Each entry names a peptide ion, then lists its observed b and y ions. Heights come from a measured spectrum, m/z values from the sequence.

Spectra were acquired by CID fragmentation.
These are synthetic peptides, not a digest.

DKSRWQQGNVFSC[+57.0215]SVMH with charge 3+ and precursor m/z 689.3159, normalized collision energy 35
867.349(100) y7 / 955.935(76) b16(2+) / 600.299(61) b10(2+) / 868.393(58) y14(2+) /
720.280(43) y6 / 673.342(38) b5 / 673.834(38) b11(2+) / 633.248(35) y5 /
633.274(35) y11(2+) / 550.765(28) b9(2+) / 890.415(24) b15(2+) / 911.909(22) y15(2+) /
966.417(17) y8 / 569.244(12) y10(2+) / 797.365(11) b13(2+) / 801.400(11) b6 /
487.262(11) b4 / 717.350(10) b12(2+) / 1137.482(9) y10 / 493.744(9) b8(2+) /
790.343(9) y13(2+) / 929.459(8) b7 / 840.881(8) b14(2+) / 473.218(7) y4 /
465.233(7) b7(2+) / 540.734(6) y9(2+) / 287.117(6) y2 / 1199.592(6) b10 /
1080.460(5) y9 / 434.178(5) y7(2+) / 386.186(4) y3 / 1100.523(3) b9 /
401.204(3) b6(2+) / 986.480(3) b8 / 244.129(2) b2 / 244.135(2) b4(2+) /
1346.660(2) b11 / 237.112(2) y4(2+) / 697.303(2) y12(2+) / 1265.540(2) y11 /
331.161(2) b3 / 317.128(1) y5(2+) / 337.174(1) b5(2+) / 1393.599(1) y12

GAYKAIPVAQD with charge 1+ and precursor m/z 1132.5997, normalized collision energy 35
604.345(100) b6 / 529.262(64) y5 / 999.562(58) b10 / 871.504(45) b9 /
800.466(35) b8 / 642.346(15) y6 / 491.261(15) b5 / 1004.541(13) y9 /
841.478(9) y8 / 713.383(4) y7 / 420.224(3) b4 / 701.398(3) b7 /
333.140(1) y3 / 1075.578(1) y10

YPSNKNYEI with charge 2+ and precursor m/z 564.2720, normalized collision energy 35
482.740(100) y8(2+) / 498.725(76) b8(2+) / 867.400(62) b7 / 867.421(62) y7 /
996.442(23) b8 / 261.123(21) b2 / 261.145(21) y2 / 964.473(10) y8 /
434.203(10) b7(2+) / 434.214(10) y7(2+) / 590.293(7) b5 / 780.389(7) y6 /
704.336(6) b6 / 538.251(5) y4 / 462.198(5) b4 / 666.346(5) y5 /
348.155(3) b3 / 424.208(3) y3 / 295.650(1) b5(2+) / 352.672(1) b6(2+)

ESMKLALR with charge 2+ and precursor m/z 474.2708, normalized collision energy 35
359.240(100) y3 / 409.749(88) y7(2+) / 600.419(48) y5 / 366.233(39) y6(2+) /
175.119(32) y1 / 731.460(20) y6 / 288.203(20) y2 / 300.713(14) y5(2+) /
589.301(13) b5 / 773.423(10) b7 / 217.082(6) b2 / 818.492(4) y7 /
660.339(4) b6 / 348.122(3) b3 / 295.154(1) b5(2+) / 472.324(1) y4

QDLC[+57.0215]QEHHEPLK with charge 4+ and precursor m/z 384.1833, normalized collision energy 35
393.161(100) b9(3+) / 393.185(100) y9(3+) / 430.880(77) y10(3+) / 357.177(55) b3 /
357.250(55) y3 / 339.842(38) y8(3+) / 445.230(31) y7(2+) / 469.222(29) y11(3+) /
463.207(26) b11(3+) / 509.259(20) y8(2+) / 589.238(17) b9(2+) / 589.275(17) y9(2+) /
312.179(16) y5(2+) / 517.208(14) b4 / 254.142(13) y6(3+) / 147.113(11) y1 /
179.128(9) y3(2+) / 486.292(7) y4 / 425.512(7) b10(3+) / 623.351(4) y5 /
244.093(3) b2 / 524.717(3) b8(2+) / 350.147(3) b8(3+) / 297.156(2) y7(3+) /
260.197(2) y2 / 243.650(2) y4(2+) / 645.266(1) b5 / 645.817(1) y10(2+) /
456.187(1) b7(2+) / 637.765(1) b10(2+) / 760.410(1) y6 / 774.309(1) b6 /
208.455(1) y5(3+) / 889.453(1) y7 / 911.368(1) b7

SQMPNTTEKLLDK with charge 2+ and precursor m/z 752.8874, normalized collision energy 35
1158.636(100) y10 / 645.342(73) y11(2+) / 579.822(51) y10(2+) / 709.371(19) y12(2+) /
1289.677(18) y11 / 1358.662(13) b12 / 616.403(12) y5 / 1243.635(11) b11 /
846.493(9) y7 / 216.098(9) b2 / 347.138(8) b3 / 1130.551(8) b10 /
947.541(7) y8 / 679.835(7) b12(2+) / 488.308(7) y4 / 509.237(7) b9(2+) /
745.445(7) y6 / 1061.584(6) y9 / 375.224(5) y3 / 262.140(5) y2 /
622.321(5) b11(2+) / 659.282(4) b6 / 531.295(4) y9(2+) / 889.372(3) b8 /
474.274(2) y8(2+) / 558.234(2) b5 / 444.191(2) b4 / 373.226(1) y6(2+) /
1017.467(1) b9

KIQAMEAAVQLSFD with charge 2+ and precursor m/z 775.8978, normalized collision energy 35
942.508(100) b9 / 609.288(63) y5 / 708.356(60) y6 / 1183.650(56) b11 /
709.379(53) b13(2+) / 843.439(39) b8 / 1070.566(38) b10 / 635.845(38) b12(2+) /
701.365(37) b6 / 1270.682(26) b12 / 572.323(23) b5 / 592.329(20) b11(2+) /
979.473(19) y9 / 850.430(18) y8 / 281.113(17) y2 / 481.229(17) y4 /
441.282(12) b4 / 368.145(12) y3 / 1110.514(8) y10 / 535.787(7) b10(2+) /
370.245(7) b3 / 1181.551(5) y11 / 471.758(5) b9(2+) / 1309.609(5) y12 /
242.186(3) b2 / 422.223(2) b8(2+) / 1422.693(1) y13 / 779.393(1) y7

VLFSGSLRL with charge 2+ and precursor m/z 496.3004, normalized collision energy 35
779.441(100) y7 / 632.373(38) y6 / 213.160(38) b2 / 390.224(31) y7(2+) /
545.341(29) y5 / 430.753(26) b8(2+) / 447.260(13) b4 / 360.228(12) b3 /
488.319(5) y4 / 401.287(4) y3 / 860.499(4) b8 / 288.203(3) y2 /
504.282(3) b5 / 892.525(2) y8 / 316.690(2) y6(2+) / 591.314(1) b6 /
704.398(1) b7 / 273.174(1) y5(2+)

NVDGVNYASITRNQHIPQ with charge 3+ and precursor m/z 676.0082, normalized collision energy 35
906.953(100) y16(2+) / 771.395(11) y13(2+) / 892.475(6) y7 / 849.440(6) y15(2+) /
940.474(5) b17(2+) / 891.948(5) b16(2+) / 632.841(4) y11(2+) / 714.373(3) y12(2+) /
244.129(3) y2 / 214.119(2) b2 / 820.929(2) y14(2+) / 597.323(2) y10(2+) /
599.278(1) b6 / 835.406(1) b15(2+) / 485.235(1) b5 / 762.342(1) b7 /
622.331(1) y5 / 329.146(1) b3 / 956.487(1) y17(2+) / 386.167(1) b4 /
497.265(1) y8(2+) / 833.379(1) b8 / 736.374(1) y6 / 993.522(1) y8 /
357.213(1) y3 / 1106.607(1) y9 / 494.272(1) y4 / 920.411(1) b9 /
553.807(1) y9(2+) / 1033.495(1) b10 / 1193.639(1) y10 / 1134.543(1) b11 /
1264.676(1) y11 / 1697.872(1) y15 / 1290.644(1) b12 / 1640.850(1) y14 /
1532.745(1) b14

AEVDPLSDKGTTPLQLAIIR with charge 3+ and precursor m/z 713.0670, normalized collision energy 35
862.009(100) y16(2+) / 919.523(62) y17(2+) / 969.057(58) y18(2+) / 462.305(29) y8(2+) /
955.473(19) b9 / 585.408(18) y5 / 923.604(18) y8 / 472.324(17) y4 /
415.182(15) b4 / 1214.590(14) b12 / 607.799(14) b12(2+) / 1012.495(14) b10 /
833.438(12) b16(2+) / 925.499(9) b18(2+) / 656.325(9) b13(2+) / 776.896(9) b15(2+) /
826.551(9) y7 / 827.378(8) b8 / 512.829(8) y9(2+) / 625.319(8) b6 /
868.957(8) b17(2+) / 756.941(7) y14(2+) / 401.287(7) y3 / 655.911(6) y12(2+) /
563.353(6) y10(2+) / 1113.542(6) b11 / 813.483(5) y15(2+) / 300.155(4) b3 /
557.275(4) b11(2+) / 1024.651(3) y9 / 591.864(3) y11(2+) / 1125.699(3) y10 /
201.087(3) b2 / 201.147(3) y3(2+) / 288.203(2) y2 / 478.240(2) b9(2+) /
506.751(2) b10(2+) / 357.237(2) y6(2+) / 1182.720(2) y11 / 1424.727(1) b14 /
1425.842(1) y13 / 293.208(1) y5(2+) / 1310.815(1) y12 / 1033.578(1) y19(2+) /
1311.643(1) b13 / 1512.874(1) y14

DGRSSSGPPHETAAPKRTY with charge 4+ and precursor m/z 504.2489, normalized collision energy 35
475.581(100) y13(3+) / 635.831(97) y11(2+) / 647.274(44) b7 / 456.574(36) y12(3+) /
640.287(17) b13(2+) / 664.378(17) y5 / 332.692(16) y5(2+) / 675.805(16) b14(2+) /
587.304(15) y10(2+) / 684.357(10) y12(2+) / 518.775(8) y9(2+) / 554.244(7) b11(2+) /
604.768(7) b12(2+) / 424.223(5) y11(3+) / 567.325(5) y4 / 454.253(5) y8(2+) /
489.723(4) b10(2+) / 712.868(4) y13(2+) / 439.230(4) y3 / 391.872(4) y10(3+) /
372.667(4) b8(2+) / 421.194(3) b9(2+) / 907.500(3) y8 / 735.415(3) y6 /
590.253(3) b6 / 1036.542(3) y9 / 368.211(2) y6(2+) / 324.141(2) b7(2+) /
756.384(2) y14(2+) / 483.224(2) b15(3+) / 450.873(2) b14(3+) / 806.452(1) y7 /
403.515(1) b12(3+) / 562.613(1) y16(3+) / 427.194(1) b13(3+) / 611.638(1) b18(3+) /
283.129(1) y2 / 533.602(1) y15(3+) / 744.327(1) b8 / 284.166(1) y4(2+) /
369.832(1) b11(3+) / 329.157(1) b3 / 346.186(1) y9(3+) / 416.189(1) b4 /
633.654(1) y18(3+) / 173.056(1) b2 / 182.081(1) y1 / 252.114(1) b5(2+) /
269.489(1) y7(3+) / 978.439(1) b10 / 295.630(1) b6(2+) / 841.380(1) b9 /
577.956(1) b17(3+) / 208.598(1) b4(2+) / 165.082(1) b3(2+) / 326.818(1) b10(3+) /
724.332(1) b15(2+) / 303.171(1) y8(3+) / 222.131(1) y5(3+) / 788.379(1) b16(2+) /
843.416(1) y16(2+) / 1173.601(1) y10 / 245.810(1) y6(3+) / 799.900(1) y15(2+) /
189.780(1) y4(3+) / 1270.654(1) y11

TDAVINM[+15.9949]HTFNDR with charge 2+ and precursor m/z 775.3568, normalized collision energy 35
652.305(100) y5 / 667.320(79) y11(2+) / 1050.442(61) y8 / 1163.526(40) y9 /
789.364(34) y6 / 582.267(27) y9(2+) / 551.257(27) y4 / 936.399(20) y7 /
631.801(18) y10(2+) / 387.187(16) b4 / 288.119(16) b3 / 1375.595(12) b12 /
999.456(12) b9 / 898.409(11) b8 / 1146.525(9) b10 / 525.725(9) y8(2+) /
500.232(8) b9(2+) / 500.271(8) b5 / 404.189(8) y3 / 761.350(6) b7 /
573.766(5) b10(2+) / 614.314(4) b6 / 1260.568(3) b11 / 688.301(2) b12(2+) /
290.146(2) y2 / 1262.595(2) y10 / 395.186(1) y6(2+) / 1333.632(1) y11 /
217.082(1) b2 / 449.708(1) b8(2+)